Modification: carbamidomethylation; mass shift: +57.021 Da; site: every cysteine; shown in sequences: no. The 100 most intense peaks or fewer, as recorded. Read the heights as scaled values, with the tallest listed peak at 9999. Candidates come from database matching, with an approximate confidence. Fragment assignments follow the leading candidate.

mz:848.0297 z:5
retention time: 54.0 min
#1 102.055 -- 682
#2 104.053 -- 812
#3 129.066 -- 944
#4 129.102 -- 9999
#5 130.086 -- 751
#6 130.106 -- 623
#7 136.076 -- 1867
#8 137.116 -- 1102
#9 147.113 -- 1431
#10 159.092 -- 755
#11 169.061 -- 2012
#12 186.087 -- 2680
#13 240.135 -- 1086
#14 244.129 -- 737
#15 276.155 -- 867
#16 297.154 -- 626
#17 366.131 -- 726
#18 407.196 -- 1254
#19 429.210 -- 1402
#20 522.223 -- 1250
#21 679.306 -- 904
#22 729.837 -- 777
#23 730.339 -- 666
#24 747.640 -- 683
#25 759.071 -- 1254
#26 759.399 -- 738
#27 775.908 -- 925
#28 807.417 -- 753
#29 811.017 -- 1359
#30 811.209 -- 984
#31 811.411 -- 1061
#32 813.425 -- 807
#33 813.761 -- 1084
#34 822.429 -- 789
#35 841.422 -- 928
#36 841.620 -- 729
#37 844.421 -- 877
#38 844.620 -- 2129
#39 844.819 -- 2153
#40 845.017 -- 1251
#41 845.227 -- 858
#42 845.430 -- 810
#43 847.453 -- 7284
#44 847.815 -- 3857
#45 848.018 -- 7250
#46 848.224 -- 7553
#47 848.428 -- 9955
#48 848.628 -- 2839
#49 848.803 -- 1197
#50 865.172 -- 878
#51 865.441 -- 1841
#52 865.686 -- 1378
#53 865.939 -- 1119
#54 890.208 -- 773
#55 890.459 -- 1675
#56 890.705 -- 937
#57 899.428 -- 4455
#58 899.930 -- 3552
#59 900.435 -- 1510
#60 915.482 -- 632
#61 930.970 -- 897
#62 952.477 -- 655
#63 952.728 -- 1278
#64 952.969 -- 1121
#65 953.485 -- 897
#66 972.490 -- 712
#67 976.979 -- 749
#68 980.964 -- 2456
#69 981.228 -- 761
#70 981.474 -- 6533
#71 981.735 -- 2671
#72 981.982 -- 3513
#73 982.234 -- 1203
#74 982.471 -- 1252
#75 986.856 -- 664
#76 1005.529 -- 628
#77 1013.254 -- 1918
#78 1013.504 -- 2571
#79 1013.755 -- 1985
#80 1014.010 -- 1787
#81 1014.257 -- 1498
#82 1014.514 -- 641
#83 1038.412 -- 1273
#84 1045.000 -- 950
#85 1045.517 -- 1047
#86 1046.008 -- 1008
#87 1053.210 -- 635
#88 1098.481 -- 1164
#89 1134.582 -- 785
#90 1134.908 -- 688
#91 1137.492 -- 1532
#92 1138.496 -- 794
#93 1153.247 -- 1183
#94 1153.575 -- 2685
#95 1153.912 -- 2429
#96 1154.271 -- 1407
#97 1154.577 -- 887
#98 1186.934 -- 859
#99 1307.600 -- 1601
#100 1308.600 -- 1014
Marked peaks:
- y1, 147.11
- y2, 276.16
- y3, 407.20
- y4, 522.22
- y8, 1038.41
- y12^2, 729.84
- y15^2, 899.43
- y16^2, 980.96
- y17^2, 1045.00
- y30^3, 1153.25
- b2, 186.09
- b4, 429.21
- b6, 679.31
- b21^3, 759.07
- b22^3, 813.43
- y1-H2O, 129.10
- y1-NH3, 130.09
- b2-NH3, 169.06
- b3-NH3, 297.15
- precursor-NH3^5, 844.42
- internal-DSY, 366.13
- E immonium, 102.06
- M immonium, 104.05
- Y immonium, 136.08
- W immonium, 159.09
- y1-H2O+i, 130.11
- y12^2+i, 730.34
- b21^3+i, 759.40
- b22^3+i, 813.76
- precursor-NH3^5+i, 844.62
- precursor-NH3^5+2i, 844.82
- precursor-NH3^5+3i, 845.02
- y15^2+i, 899.93
- y15^2+2i, 900.44
- y16^2+i, 981.47
- y16^2+2i, 981.98
- y30^3+i, 1153.58
- y30^3+2i, 1153.91
Leading candidate: GQKDSYVGDEAQSKRGILTLKYPIEHGIITNWDDMEK at M+1 (confidence 90%)
Chemical formula: C186H292N50O61S; Monoisotopic mass: 4234.1005 Da; Explained intensity: 41%; Bond coverage: 13 of 36; Observed mass: 4235.112 Da (M+1 peak); Order not shown by the fragments: G1-Q2, K3-D4, S5-Y6, G8-L20, P23-E25, H26-I29, T30-D33

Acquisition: Species: Homo sapiens. Experimental condition: strain: MCF-7; material: cell lysate; method: SILAC, Q Exactive; silac pair: MCF-7 vs MCF-7 control. Fragmented by HCD.